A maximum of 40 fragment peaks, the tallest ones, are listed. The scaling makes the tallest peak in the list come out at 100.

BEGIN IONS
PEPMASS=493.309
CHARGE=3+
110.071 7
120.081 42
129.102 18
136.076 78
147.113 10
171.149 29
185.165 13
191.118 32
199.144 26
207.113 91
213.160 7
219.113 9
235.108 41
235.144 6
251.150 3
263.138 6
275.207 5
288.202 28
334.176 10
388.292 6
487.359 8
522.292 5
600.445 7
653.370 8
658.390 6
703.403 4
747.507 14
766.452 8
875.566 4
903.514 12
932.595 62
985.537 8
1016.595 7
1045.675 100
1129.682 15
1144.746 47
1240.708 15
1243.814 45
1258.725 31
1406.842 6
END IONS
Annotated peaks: 147.113 y1, 275.207 y2, 388.292 y3, 487.359 y4, 600.445 y5, 747.507 y6, 875.566 y7, 932.595 y8, 1045.675 y9, 1144.746 y10, 1243.814 y11, 235.108 b2, 334.176 b3, 129.102 y1-H2O, 207.113 a2, 171.149 VV-CO internal, 185.165 VL-CO internal, 199.144 VV internal, 213.160 VL internal, 235.144 YV-CO internal, 263.138 YV internal, 120.081 imm F, 136.076 imm Y
Proposed sequence: AYVVLGQFLVLKK, near certain, 99%
PTMs: none | Formula: C73H120N16O16 | Calculated mass: 1476.9068 Da | Intensity explained: 77% | Cleavages seen: 11 of 12 | Protein: Barrier-to-autointegration factor (BANF1, O75531) | Location: 42-54 | Species: Homo sapiens | Precursor neutral mass: 1476.905 Da

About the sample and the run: The sample under study is from Homo sapiens. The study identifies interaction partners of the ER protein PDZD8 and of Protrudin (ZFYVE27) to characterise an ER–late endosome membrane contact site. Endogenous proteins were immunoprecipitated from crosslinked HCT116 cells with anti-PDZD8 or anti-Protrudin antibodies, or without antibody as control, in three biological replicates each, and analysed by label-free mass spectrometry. Recorded for this sample: strain: HCT116; material: cells; treatment: DSP crosslinking; extract: immunoprecipitation, on-bead tryptic digest. Cleaved with trypsin. The instrument in this experiment was Q Exactive Plus. The software merged each recognised isotope cluster into one peak at charge 1.